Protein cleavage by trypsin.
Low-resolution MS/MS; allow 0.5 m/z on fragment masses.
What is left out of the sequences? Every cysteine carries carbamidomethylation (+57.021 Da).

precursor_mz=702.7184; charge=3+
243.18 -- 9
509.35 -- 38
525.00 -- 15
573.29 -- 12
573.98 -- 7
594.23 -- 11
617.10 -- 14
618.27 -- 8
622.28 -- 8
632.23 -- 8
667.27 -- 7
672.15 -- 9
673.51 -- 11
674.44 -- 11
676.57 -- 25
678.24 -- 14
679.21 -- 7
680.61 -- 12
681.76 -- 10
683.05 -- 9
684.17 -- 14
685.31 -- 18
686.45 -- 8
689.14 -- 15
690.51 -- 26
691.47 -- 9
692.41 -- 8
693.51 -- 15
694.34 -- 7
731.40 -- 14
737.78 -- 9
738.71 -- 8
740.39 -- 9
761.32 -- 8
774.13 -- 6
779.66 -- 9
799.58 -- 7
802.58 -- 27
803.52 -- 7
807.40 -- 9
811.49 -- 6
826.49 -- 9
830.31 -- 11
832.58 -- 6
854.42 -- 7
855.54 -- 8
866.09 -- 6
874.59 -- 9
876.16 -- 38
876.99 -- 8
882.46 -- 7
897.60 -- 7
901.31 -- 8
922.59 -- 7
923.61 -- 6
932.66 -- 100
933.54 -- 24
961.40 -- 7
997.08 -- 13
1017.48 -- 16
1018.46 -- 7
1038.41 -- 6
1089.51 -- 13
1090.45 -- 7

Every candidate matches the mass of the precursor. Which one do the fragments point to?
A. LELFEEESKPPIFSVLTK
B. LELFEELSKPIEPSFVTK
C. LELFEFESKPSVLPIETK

Chosen: B (LELFEELSKPIEPSFVTK). Matches among the b and y ions: 11 for A, 19 for B and 9 for C.

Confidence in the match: almost certain, 99%
Peak assignments:
ion	m/z
y(16)²⁺	932.66
y(9)²⁺	509.35
y(15)²⁺	876.16
y(14)²⁺	802.58
y(9)	1017.48
y(11)²⁺	617.10
y(6)	678.24
b(9)	1089.51
y(17)²⁺	997.08
y(10)²⁺	573.29
y(12)²⁺	673.51
b(10)²⁺	594.23
y(7)	807.40
b(2)	243.18
y(13)²⁺	737.78
b(6)	761.32
b(5)	632.23
y(6) iso1	679.21
b(8)	961.40
y(9) iso1	1018.46
b(9) iso1	1090.45